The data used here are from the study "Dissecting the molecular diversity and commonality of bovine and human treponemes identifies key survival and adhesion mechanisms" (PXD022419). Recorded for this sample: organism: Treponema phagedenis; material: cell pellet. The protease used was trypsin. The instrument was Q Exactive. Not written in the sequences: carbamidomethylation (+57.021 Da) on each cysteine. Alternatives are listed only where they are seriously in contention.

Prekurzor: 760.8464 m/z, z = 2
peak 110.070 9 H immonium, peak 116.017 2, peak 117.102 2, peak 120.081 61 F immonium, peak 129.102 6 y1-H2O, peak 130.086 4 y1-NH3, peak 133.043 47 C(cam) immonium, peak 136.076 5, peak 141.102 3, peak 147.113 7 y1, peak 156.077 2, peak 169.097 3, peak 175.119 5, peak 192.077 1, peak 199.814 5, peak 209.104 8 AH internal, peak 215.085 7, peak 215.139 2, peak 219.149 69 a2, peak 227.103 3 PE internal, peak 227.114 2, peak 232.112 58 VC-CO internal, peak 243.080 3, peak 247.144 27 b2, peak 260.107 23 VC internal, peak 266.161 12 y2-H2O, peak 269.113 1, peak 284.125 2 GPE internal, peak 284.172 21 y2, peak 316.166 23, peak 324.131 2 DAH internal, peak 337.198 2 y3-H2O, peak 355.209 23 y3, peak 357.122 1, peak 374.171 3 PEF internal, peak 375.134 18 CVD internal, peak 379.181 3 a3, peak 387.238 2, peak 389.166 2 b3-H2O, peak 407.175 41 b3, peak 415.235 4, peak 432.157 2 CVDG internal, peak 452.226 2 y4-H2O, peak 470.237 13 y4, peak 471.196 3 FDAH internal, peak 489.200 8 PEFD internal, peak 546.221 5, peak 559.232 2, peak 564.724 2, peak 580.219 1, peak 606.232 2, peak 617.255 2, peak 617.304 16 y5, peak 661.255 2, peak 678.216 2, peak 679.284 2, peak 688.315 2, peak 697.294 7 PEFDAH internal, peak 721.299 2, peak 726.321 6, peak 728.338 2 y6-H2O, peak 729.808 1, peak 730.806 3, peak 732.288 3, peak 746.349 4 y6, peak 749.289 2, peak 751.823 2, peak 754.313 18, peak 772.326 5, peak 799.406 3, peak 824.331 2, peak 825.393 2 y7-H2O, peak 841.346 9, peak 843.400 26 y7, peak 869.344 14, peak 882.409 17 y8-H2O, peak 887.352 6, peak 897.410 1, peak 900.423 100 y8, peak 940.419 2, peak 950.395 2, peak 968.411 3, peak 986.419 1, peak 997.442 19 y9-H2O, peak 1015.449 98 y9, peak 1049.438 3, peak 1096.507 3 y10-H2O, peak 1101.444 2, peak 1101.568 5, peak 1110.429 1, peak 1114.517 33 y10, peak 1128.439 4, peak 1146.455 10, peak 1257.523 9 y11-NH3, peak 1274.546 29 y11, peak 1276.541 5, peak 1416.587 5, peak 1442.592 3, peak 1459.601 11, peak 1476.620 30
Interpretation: FVCVDGPEFDAHK
Estimated probability: 0.99
Chemical formula: C68H97N17O21S | Theoretical neutral mass: 1519.6766 Da | Intensity explained: 76% | Bonds covered: 11 of 12 | Observed mass: 1519.678 Da | Residues the ladder does not order: F1-V2